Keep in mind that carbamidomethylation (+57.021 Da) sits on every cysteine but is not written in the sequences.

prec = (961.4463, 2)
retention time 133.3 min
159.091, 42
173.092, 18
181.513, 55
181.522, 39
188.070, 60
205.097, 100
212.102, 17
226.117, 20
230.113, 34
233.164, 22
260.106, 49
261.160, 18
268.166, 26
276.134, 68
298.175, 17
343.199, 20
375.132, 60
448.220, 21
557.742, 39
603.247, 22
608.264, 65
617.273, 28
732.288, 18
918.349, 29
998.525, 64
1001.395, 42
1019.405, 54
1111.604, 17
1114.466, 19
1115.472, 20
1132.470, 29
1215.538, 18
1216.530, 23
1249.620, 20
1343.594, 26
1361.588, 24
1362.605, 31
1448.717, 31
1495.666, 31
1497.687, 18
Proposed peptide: MQDLDEDATLTQLATAW [99%]
Calculated monoisotopic mass: 1920.8775 Da; Precursor error: +0.3 ppm; Intensity explained: 53%; Cleavages seen: 11 of 16; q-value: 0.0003; Protein's organism: Homo sapiens; Precursor neutral mass: 1920.878 Da; Termini: one end was not made by the enzyme; Residues whose order the peaks leave open: M1-Q2, L4-D5, D7-A8, T11-Q12, A14-T15
Ions assigned:
immonium W: 159.091
int(AT): 173.092
y1: 205.097
int(TQ-H2O): 212.102
int(TQ): 230.113
b2: 260.106
y2: 276.134
int(LTQ): 343.199
b3: 375.132
y4: 448.220
b5: 603.247
b6: 732.288
b8: 918.349
b9-H2O: 1001.395
b9: 1019.405
b10-H2O: 1114.466
b10-H2O isotope: 1115.472
b10: 1132.470
b12-H2O: 1343.594
b12: 1361.588

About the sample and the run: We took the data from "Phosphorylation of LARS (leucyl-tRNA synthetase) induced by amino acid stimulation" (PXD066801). The sample comes from Homo sapiens. Conditions of this sample: strain: HEK293T; material: cells; genotype: overexpression of FLAG-tagged LARS; extract: anti-FLAG affinity purification, in-gel digest of LARS band. For digestion, trypsin was used. The mass spectrometer used for acquisition was Orbitrap Eclipse.